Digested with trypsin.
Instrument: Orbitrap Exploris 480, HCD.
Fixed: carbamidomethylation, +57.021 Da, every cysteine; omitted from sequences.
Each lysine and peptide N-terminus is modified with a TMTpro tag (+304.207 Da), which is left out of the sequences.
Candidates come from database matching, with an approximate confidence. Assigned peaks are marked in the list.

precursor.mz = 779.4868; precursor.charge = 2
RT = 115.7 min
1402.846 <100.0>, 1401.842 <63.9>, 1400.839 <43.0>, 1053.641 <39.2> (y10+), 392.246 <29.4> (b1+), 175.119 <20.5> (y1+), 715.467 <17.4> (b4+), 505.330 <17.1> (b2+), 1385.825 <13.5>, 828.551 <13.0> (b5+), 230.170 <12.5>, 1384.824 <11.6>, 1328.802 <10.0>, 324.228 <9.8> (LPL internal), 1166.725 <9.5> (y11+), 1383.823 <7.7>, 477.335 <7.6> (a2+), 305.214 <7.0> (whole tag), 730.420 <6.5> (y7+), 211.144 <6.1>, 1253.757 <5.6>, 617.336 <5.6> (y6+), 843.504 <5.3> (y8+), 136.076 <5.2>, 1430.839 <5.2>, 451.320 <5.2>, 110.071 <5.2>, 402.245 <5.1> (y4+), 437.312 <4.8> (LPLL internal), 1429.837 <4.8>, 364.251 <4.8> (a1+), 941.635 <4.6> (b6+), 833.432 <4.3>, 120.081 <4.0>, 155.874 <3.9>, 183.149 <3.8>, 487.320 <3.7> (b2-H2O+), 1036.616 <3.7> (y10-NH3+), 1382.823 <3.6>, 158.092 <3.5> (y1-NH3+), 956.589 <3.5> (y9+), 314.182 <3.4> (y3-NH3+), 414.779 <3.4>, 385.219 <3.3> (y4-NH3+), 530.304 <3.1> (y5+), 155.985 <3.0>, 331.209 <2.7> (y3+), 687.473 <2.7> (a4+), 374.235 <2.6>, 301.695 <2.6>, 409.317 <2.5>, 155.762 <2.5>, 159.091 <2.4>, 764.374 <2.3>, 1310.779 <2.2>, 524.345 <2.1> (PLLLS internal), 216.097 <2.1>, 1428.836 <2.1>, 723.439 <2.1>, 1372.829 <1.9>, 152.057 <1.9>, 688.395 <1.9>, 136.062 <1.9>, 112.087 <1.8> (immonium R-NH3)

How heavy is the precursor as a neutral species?
Multiplying (m/z − 1.00728) by 2 gives a neutral mass of 1556.959 Da.

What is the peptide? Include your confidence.
SLPLLLSQAGVR
Confidence: 99%

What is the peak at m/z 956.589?
Ion y9+ is the peak at m/z 956.589: the last 9 residues (LLLSQAGVR), charge 1+.